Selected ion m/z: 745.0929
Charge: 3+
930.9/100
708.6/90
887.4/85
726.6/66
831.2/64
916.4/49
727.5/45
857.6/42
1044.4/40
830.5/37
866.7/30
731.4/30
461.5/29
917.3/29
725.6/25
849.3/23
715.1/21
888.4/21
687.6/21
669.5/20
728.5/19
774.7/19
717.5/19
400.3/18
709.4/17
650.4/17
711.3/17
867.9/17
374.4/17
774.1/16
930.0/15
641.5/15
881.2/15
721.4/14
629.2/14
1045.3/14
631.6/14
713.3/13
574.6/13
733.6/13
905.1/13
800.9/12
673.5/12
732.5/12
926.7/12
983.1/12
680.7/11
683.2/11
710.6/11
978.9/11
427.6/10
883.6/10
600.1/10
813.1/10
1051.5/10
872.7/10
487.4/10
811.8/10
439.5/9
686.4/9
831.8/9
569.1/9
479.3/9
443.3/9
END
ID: VAVIGGGFM[+15.9949]GSGIVTALILSNIK [90%]
Modifications: oxidation on M9
Theoretical neutral mass: 2232.2552 Da
Mass error: +0.8 ppm
Explained intensity: 34%
Bond coverage: 7 of 22
Measured neutral mass: 2232.257 Da
Labelled peaks: y3 (374.4), y4 (461.5), y6 (687.6), b14^2 (631.6), b16^2 (717.5), b17^2 (774.1), b18^2 (830.5), b20^2 (930.9), b22^2 (1044.4), y6-H2O (669.5), b6-H2O (479.3), b16-H2O^2 (708.6), b19^2 or b10-H2O (887.4)

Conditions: Source organism: Selaginella moellendorffii. Sample details: run type: fraction series; material: green tissue; extract: native protein extract, size exclusion chromatography; fraction: SEC fraction 40. Protease used: trypsin. Instrument = Orbitrap Fusion Lumos. Fragments were measured at unit resolution, so match them within 0.5 m/z.